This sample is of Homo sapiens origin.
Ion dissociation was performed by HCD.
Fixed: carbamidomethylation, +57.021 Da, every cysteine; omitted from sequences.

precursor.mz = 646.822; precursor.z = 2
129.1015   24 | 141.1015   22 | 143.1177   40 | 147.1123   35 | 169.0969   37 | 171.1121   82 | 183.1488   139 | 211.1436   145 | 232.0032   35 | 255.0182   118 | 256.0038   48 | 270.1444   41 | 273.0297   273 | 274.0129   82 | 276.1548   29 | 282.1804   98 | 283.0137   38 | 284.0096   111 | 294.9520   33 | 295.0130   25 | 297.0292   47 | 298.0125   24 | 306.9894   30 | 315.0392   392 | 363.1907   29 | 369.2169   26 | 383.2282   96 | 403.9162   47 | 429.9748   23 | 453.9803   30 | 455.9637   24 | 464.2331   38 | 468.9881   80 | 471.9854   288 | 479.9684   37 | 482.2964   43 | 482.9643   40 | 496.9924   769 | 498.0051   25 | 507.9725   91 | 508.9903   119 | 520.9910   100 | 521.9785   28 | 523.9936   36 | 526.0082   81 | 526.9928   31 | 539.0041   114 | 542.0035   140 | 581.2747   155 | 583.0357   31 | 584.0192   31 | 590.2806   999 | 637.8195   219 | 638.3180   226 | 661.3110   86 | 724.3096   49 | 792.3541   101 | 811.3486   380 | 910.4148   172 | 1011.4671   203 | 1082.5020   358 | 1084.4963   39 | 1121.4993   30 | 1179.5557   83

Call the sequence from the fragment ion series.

Neutral mass 1291.629 Da (precursor m/z 646.822, 2+).

The y series goes from the C-terminus, and its starting value is water plus a proton (19.018):
y1 147.1123: +128.0945 = K
y2 276.1548: +129.0425 = E
y3 363.1907: +87.0359 = S
y4 464.2331: +101.0424 = T
y6 724.3096: +260.0765 = a gap, perhaps E + M
y7 811.3486: +87.0390 = S
y8 910.4148: +99.0662 = V
y9 1011.4671: +101.0523 = T
y10 1082.5020: +71.0349 = A
y11 1179.5557: +97.0537 = P
From the final y ion to the full peptide (MH+): 113.08 = L/I

b series read N-terminus first; origin at a proton (1.007):
b2 211.1436: +210.1363 = a gap, perhaps L/I + P
b3 282.1804: +71.0368 = A
b4 383.2282: +101.0478 = T
b5 482.2964: +99.0682 = V

So far the sequence reads LPATVS<gap 260.0765>TSEK, with masses in place of the unread parts. L stands for leucine or isoleucine, which have the same mass.

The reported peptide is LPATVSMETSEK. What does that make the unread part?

ME accounts for the 260.0765 gap (calc. 260.083).
Calculated mass 1291.633 Da; observed 1291.629 Da.

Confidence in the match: confident
Fragment annotation:
ion	m/z
y1-H2O	129.1015
internal PA-CO	141.1015
y1	147.1123
internal PA	169.0969
a2	183.1488
b2	211.1436
internal PAT	270.1444
y2	276.1548
b3	282.1804
y3	363.1907
b4	383.2282
y4	464.2331
b5	482.2964
y11-H2O++	581.2747
y11++	590.2806
precursor-H2O++	637.8195
precursor-H2O++ isotope	638.3180
y6	724.3096
y7	811.3486
y8	910.4148
y9	1011.4671
y10	1082.5020
y11	1179.5557